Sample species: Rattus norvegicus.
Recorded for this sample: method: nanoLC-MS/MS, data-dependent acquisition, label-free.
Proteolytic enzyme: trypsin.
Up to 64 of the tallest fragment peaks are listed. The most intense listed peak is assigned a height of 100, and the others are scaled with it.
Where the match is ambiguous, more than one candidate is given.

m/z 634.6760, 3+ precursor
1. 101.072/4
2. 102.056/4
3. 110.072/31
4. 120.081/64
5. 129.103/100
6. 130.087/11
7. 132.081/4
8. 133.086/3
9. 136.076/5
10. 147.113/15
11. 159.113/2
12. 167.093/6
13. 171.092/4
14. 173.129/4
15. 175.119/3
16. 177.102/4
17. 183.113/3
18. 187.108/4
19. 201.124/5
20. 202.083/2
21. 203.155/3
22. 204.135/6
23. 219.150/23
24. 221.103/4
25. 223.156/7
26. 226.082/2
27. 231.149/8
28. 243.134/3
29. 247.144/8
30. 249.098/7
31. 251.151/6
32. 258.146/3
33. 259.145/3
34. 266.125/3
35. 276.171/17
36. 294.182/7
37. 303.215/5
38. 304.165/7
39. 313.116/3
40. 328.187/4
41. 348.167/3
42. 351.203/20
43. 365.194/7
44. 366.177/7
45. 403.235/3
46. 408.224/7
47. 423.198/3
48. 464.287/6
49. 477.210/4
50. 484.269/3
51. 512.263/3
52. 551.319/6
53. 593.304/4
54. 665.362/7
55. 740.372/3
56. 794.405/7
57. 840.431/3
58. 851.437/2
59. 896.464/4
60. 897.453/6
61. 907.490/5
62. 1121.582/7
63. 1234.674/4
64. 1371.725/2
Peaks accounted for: 147.113 (y1 +K), 294.182 (y2 +F), 351.203 (y3 +G), 464.287 (y4 +L), 551.319 (y5 +S), 665.362 (y6 +N), 794.405 (y7 +E), 907.490 (y8 +L), 1121.582 (y10 +DV), 1234.674 (y11 +I), 1371.725 (y12 +H), 304.165 (b2 +[+57.0215]-VF), 403.235 (b3 +V), 896.464 (b7), 130.087 (y1-NH3), 129.103 (a1), 276.171 (a2), 173.129 (internal SL-CO), 183.113 (internal SL-H2O), 201.124 (internal SL), 202.083 (internal NS), 219.150 (internal FV-CO), 223.156 (internal HI-CO), 243.134 (internal LE), 247.144 (internal FV), 251.151 (internal HI), 258.146 (internal SLG), 266.125 (internal QH), 328.187 (internal IDV), 365.194 (internal VQH), 366.177 (internal HID), 512.263 (internal FVQH), 101.072 (imm(Q)), 102.056 (imm(E)), 110.072 (imm(H)), 120.081 (imm(F))
Matches:
1. [+57.0215]-VFVQHIDVLENSLGFK (0.75)